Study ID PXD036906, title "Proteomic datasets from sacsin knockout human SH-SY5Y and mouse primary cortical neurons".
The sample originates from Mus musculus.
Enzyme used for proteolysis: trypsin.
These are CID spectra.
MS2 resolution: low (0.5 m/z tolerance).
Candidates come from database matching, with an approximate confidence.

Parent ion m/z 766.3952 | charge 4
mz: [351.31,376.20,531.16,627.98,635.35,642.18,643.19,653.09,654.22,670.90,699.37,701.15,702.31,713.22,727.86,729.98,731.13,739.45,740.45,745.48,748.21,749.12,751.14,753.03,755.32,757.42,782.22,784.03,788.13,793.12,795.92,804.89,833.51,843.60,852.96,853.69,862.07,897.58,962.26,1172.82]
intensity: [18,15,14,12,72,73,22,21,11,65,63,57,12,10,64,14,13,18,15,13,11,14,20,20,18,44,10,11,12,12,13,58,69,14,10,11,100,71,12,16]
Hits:
* [TMT6plex]-EGLLPASDQEAGGPSDIFSSSSPLDK[TMT6plex] (probable, 90%)
Calculated mass: 3061.5497 Da
Precursor error: +0.6 ppm
Intensity explained: 71%
Bond coverage: 8 of 25
Protein match: WASH complex subunit 2 (Washc2, Q6PGL7)
Protein positions: 762-787
Protein's organism: Mus musculus
Measured neutral mass: 3061.552 Da
Order taken from the database: E1-L4, A6-E10, P14-S22, P23-D25
Fragment ions:
351.31 → y4(2+)
376.20 → y1
635.35 → b10(2+)
642.18 → b4
643.19 → b4+i
670.90 → b11(2+)
699.37 → b12(2+)
701.15 → y4
702.31 → y4+i
727.86 → b13(2+)
739.45 → b5
795.92 → y13-18(2+)
804.89 → y13(2+)
833.51 → y14(2+)
852.96 → y15-18(2+)
862.07 → y15(2+)
897.58 → y16(2+) or b7
962.26 → y17(2+) or y7